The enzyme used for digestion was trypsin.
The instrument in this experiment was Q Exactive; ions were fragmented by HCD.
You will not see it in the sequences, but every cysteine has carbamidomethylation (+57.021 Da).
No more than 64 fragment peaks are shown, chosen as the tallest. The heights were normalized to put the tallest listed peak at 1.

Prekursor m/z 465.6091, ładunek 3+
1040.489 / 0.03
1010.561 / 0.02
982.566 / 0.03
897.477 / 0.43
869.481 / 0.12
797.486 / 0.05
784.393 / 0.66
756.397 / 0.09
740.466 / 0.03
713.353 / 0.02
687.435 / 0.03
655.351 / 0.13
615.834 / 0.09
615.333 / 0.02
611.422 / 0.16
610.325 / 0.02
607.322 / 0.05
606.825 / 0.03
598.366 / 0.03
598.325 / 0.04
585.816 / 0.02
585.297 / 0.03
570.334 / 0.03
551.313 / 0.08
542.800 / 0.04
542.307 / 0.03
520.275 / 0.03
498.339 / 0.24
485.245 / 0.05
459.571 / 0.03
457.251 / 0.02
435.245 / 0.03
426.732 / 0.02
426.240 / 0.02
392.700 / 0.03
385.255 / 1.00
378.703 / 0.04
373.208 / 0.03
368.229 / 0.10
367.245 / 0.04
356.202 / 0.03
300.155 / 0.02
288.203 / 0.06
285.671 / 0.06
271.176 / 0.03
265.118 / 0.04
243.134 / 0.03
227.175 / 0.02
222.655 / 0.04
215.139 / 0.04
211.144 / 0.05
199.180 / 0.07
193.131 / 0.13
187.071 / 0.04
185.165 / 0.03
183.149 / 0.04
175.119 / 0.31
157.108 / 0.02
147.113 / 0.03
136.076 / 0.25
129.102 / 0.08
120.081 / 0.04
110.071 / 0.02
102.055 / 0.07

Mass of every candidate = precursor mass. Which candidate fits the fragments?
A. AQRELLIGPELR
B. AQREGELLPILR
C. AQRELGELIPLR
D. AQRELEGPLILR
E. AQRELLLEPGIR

C, peptide AQRELGELIPLR. The counts of b and y ions that match are 7 for A, 10 for B, 17 for C, 10 for D and 7 for E.

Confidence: 0.99
Peak annotations: 385.255 y3, 784.393 b7, 897.477 b8, 175.119 y1, 498.339 y4, 611.422 y5, 193.131 y3²⁺, 655.351 b6, 869.481 a8, 368.229 y3-NH3, 756.397 a7, 102.055 imm. E, 199.180 internal LI-CO, 288.203 y2, 211.144 internal IP, 485.245 b4, 797.486 y7, 598.325 b5, 183.149 internal IP-CO, 215.139 internal EL-CO, 187.071 internal GE, 367.245 y3-H2O, 570.334 a5, 982.566 a9, 740.466 y6, 243.134 internal EL, 271.176 y2-NH3, 598.366 y10²⁺, 392.700 b7²⁺, 356.202 b3, 300.155 internal ELG, 227.175 internal LI, 1010.561 b9, 157.108 y1-H2O, 457.251 a4